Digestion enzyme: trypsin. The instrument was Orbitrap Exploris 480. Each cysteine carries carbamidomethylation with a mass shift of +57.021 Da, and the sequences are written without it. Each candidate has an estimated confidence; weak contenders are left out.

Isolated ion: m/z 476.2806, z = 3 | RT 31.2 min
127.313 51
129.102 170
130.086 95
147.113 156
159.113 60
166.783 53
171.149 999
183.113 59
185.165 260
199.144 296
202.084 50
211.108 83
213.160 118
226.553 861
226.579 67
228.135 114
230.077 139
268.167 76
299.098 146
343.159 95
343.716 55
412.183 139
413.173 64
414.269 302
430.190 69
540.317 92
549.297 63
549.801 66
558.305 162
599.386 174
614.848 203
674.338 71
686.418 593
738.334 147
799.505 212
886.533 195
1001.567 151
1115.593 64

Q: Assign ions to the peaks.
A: {"y(1)": 147.113, "y(3)^2": 159.113, "y(4)": 414.269, "y(6)": 599.386, "y(7)": 686.418, "y(7)^2": 343.716, "y(8)": 799.505, "y(9)": 886.533, "y(10)": 1001.567, "y(11)": 1115.593, "y(11)^2": 558.305, "y(12)^2": 614.848, "b(2)": 199.144, "y(1)-H2O": 129.102, "y(1)-NH3": 130.086, "y(11)-H2O^2": 549.297, "a(2)": 171.149, "int(VL-CO)": 185.165, "int(ND-CO)": 202.084, "int(VL)": 213.160, "int(LN)": 228.135, "int(ND)": 230.077, "int(PAV)": 268.167, "int(LND)": 343.159, "int(LNDS)": 430.190, "y(11)-H2O^2 M+1": 549.801}

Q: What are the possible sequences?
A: {"VVLNDSISGKPAVK": 0.99}

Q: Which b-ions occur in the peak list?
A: b2.

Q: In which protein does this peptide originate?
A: Pyrrolo-quinoline quinone repeat domain-containing protein (ENT72_06725, A0A172T1Z3, Fervidobacterium pennivorans), residues 318 to 331 (not unique: other genes encoding it, 1).